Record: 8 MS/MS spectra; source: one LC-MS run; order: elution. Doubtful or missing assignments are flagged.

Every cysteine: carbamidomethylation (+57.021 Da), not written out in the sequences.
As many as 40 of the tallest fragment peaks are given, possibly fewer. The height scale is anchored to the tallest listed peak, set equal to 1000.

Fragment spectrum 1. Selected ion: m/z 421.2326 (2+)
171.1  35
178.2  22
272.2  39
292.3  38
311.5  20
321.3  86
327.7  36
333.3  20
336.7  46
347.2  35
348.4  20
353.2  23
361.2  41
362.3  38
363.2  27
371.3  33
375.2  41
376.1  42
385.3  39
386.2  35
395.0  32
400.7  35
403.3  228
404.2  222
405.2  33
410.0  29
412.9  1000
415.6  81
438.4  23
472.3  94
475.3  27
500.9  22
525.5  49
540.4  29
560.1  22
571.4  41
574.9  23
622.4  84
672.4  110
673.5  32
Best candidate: no reliable match

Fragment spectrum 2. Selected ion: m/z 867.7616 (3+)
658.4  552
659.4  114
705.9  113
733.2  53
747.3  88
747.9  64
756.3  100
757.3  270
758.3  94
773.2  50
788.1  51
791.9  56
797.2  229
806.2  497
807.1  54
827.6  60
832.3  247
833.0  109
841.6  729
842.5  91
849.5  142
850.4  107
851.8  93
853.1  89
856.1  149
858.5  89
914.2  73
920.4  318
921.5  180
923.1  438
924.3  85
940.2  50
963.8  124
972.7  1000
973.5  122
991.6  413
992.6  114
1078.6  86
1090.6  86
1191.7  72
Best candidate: KTHIQDNHDGTYTVAYVPDLTGR
Probability: 0.90
Modified residues: none
Precursor error: +0.4 ppm
Residues whose order the peaks leave open: K1-D6, N7-Y12, P18-D19, L20-R23
Identified fragments:
658.4  552 = y6
659.4  114 = y6 iso1
705.9  113 = b12 2+
733.2  53 = unassigned
747.3  88 = unassigned
747.9  64 = unassigned
756.3  100 = b13 2+
757.3  270 = unassigned
758.3  94 = unassigned
773.2  50 = unassigned
788.1  51 = unassigned
791.9  56 = unassigned
797.2  229 = unassigned
806.2  497 = b14 2+
807.1  54 = unassigned
827.6  60 = unassigned
832.3  247 = unassigned
833.0  109 = unassigned
841.6  729 = b15 2+
842.5  91 = unassigned
849.5  142 = unassigned
850.4  107 = unassigned
851.8  93 = unassigned
853.1  89 = unassigned
856.1  149 = unassigned
858.5  89 = unassigned
914.2  73 = unassigned
920.4  318 = y8
921.5  180 = y8 iso1
923.1  438 = b16 2+
924.3  85 = unassigned
940.2  50 = y17 2+
963.8  124 = unassigned
972.7  1000 = b17 2+
973.5  122 = unassigned
991.6  413 = y9
992.6  114 = y9 iso1
1078.6  86 = b19 2+
1090.6  86 = y10
1191.7  72 = y11

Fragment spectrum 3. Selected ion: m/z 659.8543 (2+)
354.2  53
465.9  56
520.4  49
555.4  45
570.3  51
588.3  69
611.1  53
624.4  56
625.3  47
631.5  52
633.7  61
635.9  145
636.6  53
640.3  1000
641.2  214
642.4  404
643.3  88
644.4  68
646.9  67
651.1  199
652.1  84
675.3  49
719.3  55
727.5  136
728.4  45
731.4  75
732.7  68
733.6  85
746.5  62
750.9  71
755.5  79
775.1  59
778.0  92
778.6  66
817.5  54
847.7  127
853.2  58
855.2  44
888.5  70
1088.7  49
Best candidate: TESIAAATQWIK
Probability: 0.90
Modified residues: none
Precursor error: +0.9 ppm
Residues whose order the peaks leave open: T1-E2, S3-I4, T8-K12
Identified fragments:
354.2  53 = unassigned
465.9  56 = unassigned
520.4  49 = unassigned
555.4  45 = b6-H2O
570.3  51 = unassigned
588.3  69 = unassigned
611.1  53 = unassigned
624.4  56 = unassigned
625.3  47 = unassigned
631.5  52 = unassigned
633.7  61 = unassigned
635.9  145 = unassigned
636.6  53 = unassigned
640.3  1000 = unassigned
641.2  214 = unassigned
642.4  404 = unassigned
643.3  88 = unassigned
644.4  68 = unassigned
646.9  67 = unassigned
651.1  199 = precursor-H2O 2+
652.1  84 = unassigned
675.3  49 = y5
719.3  55 = unassigned
727.5  136 = b8-H2O
728.4  45 = unassigned
731.4  75 = unassigned
732.7  68 = unassigned
733.6  85 = unassigned
746.5  62 = y6
750.9  71 = unassigned
755.5  79 = unassigned
775.1  59 = unassigned
778.0  92 = unassigned
778.6  66 = unassigned
817.5  54 = y7
847.7  127 = unassigned
853.2  58 = unassigned
855.2  44 = unassigned
888.5  70 = y8
1088.7  49 = y10

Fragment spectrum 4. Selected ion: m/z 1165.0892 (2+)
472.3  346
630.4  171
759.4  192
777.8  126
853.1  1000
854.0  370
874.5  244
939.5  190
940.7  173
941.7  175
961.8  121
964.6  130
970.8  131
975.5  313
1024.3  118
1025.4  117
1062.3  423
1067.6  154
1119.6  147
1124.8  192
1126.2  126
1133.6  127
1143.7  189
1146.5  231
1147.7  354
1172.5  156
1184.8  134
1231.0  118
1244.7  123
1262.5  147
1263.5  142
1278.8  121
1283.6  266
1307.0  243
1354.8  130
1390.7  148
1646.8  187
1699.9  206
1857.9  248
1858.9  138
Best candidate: LLQSQIQQQTWTDEGTPSIR
Probability: 0.90
Modified residues: none
Precursor error: -3.1 ppm
Residues whose order the peaks leave open: L1-I6, T10-W11, G15-T16, P17-R20
Identified fragments:
472.3  346 = y4
630.4  171 = y6
759.4  192 = y7
777.8  126 = unassigned
853.1  1000 = unassigned
854.0  370 = unassigned
874.5  244 = y8
939.5  190 = b8
940.7  173 = unassigned
941.7  175 = unassigned
961.8  121 = unassigned
964.6  130 = unassigned
970.8  131 = unassigned
975.5  313 = y9
1024.3  118 = unassigned
1025.4  117 = unassigned
1062.3  423 = unassigned
1067.6  154 = b9
1119.6  147 = unassigned
1124.8  192 = unassigned
1126.2  126 = unassigned
1133.6  127 = unassigned
1143.7  189 = y10-H2O
1146.5  231 = unassigned
1147.7  354 = unassigned
1172.5  156 = unassigned
1184.8  134 = unassigned
1231.0  118 = unassigned
1244.7  123 = y11-H2O
1262.5  147 = unassigned
1263.5  142 = unassigned
1278.8  121 = unassigned
1283.6  266 = unassigned
1307.0  243 = unassigned
1354.8  130 = b11
1390.7  148 = y12
1646.8  187 = y14
1699.9  206 = b14
1857.9  248 = b16
1858.9  138 = b16 iso1

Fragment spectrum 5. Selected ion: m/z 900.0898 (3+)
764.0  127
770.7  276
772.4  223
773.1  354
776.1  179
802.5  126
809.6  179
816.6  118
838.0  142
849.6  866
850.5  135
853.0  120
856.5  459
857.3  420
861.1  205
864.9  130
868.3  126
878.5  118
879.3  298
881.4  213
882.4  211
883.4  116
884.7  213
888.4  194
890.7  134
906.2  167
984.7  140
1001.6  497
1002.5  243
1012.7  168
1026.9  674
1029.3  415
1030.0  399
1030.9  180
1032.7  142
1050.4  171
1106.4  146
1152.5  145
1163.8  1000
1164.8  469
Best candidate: unidentified

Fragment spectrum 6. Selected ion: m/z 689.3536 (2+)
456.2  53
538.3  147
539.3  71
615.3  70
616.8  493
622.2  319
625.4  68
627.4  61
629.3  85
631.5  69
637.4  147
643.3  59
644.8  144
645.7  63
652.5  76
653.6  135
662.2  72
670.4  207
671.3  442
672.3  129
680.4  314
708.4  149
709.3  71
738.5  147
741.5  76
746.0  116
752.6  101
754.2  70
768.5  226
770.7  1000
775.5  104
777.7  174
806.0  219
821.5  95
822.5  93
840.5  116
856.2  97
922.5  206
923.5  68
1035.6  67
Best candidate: RDPQGSVASHAPR
Probability: 0.50
Identified fragments:
456.2  53 = unassigned
538.3  147 = unassigned
539.3  71 = unassigned
615.3  70 = unassigned
616.8  493 = unassigned
622.2  319 = unassigned
625.4  68 = unassigned
627.4  61 = unassigned
629.3  85 = unassigned
631.5  69 = unassigned
637.4  147 = unassigned
643.3  59 = unassigned
644.8  144 = unassigned
645.7  63 = unassigned
652.5  76 = unassigned
653.6  135 = unassigned
662.2  72 = unassigned
670.4  207 = unassigned
671.3  442 = unassigned
672.3  129 = unassigned
680.4  314 = precursor-H2O 2+
708.4  149 = unassigned
709.3  71 = unassigned
738.5  147 = unassigned
741.5  76 = unassigned
746.0  116 = unassigned
752.6  101 = unassigned
754.2  70 = unassigned
768.5  226 = unassigned
770.7  1000 = unassigned
775.5  104 = unassigned
777.7  174 = unassigned
806.0  219 = unassigned
821.5  95 = unassigned
822.5  93 = unassigned
840.5  116 = unassigned
856.2  97 = unassigned
922.5  206 = unassigned
923.5  68 = unassigned
1035.6  67 = b10

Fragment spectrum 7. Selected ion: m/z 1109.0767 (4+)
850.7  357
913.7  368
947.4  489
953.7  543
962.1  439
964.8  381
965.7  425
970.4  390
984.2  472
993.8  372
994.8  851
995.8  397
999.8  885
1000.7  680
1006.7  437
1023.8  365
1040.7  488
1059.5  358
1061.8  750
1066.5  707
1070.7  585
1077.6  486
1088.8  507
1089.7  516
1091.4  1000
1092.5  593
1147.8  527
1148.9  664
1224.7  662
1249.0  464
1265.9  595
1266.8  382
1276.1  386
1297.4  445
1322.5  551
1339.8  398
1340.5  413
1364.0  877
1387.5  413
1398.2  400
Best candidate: not identified

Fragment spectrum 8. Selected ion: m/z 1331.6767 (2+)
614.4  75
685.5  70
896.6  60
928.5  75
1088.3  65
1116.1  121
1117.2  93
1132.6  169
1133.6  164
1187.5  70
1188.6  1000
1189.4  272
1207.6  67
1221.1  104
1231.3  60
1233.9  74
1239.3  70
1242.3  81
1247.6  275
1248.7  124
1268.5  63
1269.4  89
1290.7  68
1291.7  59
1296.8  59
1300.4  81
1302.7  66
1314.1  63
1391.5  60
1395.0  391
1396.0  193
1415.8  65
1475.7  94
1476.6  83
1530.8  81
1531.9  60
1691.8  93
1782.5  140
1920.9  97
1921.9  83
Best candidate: LGLIFVVNDSEDIDGM[+15.9949]QDAGVAVLR
Probability: 0.90
Modified residues: oxidation on M16
Precursor error: +2.6 ppm
Residues whose order the peaks leave open: L1-V7, N8-D9, S10-E11, G15-M16, Q17-D18, G20-R25
Identified fragments:
614.4  75 = y6
685.5  70 = y7
896.6  60 = unassigned
928.5  75 = y9
1088.3  65 = unassigned
1116.1  121 = unassigned
1117.2  93 = unassigned
1132.6  169 = y11
1133.6  164 = unassigned
1187.5  70 = b11
1188.6  1000 = unassigned
1189.4  272 = unassigned
1207.6  67 = unassigned
1221.1  104 = unassigned
1231.3  60 = unassigned
1233.9  74 = unassigned
1239.3  70 = unassigned
1242.3  81 = unassigned
1247.6  275 = y12
1248.7  124 = y12 iso1
1268.5  63 = unassigned
1269.4  89 = unassigned
1290.7  68 = unassigned
1291.7  59 = unassigned
1296.8  59 = unassigned
1300.4  81 = unassigned
1302.7  66 = b12
1314.1  63 = unassigned
1391.5  60 = unassigned
1395.0  391 = unassigned
1396.0  193 = unassigned
1415.8  65 = b13
1475.7  94 = y14
1476.6  83 = y14 iso1
1530.8  81 = b14
1531.9  60 = b14 iso1
1691.8  93 = y16
1782.5  140 = unassigned
1920.9  97 = y18
1921.9  83 = y18 iso1

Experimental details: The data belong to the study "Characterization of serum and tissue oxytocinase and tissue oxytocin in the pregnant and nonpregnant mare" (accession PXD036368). In terms of species, the sample is from Equus caballus. Digestion of the proteins employed trypsin. Instrument used: Orbitrap Fusion. Fragment m/z values are accurate only to about 0.5.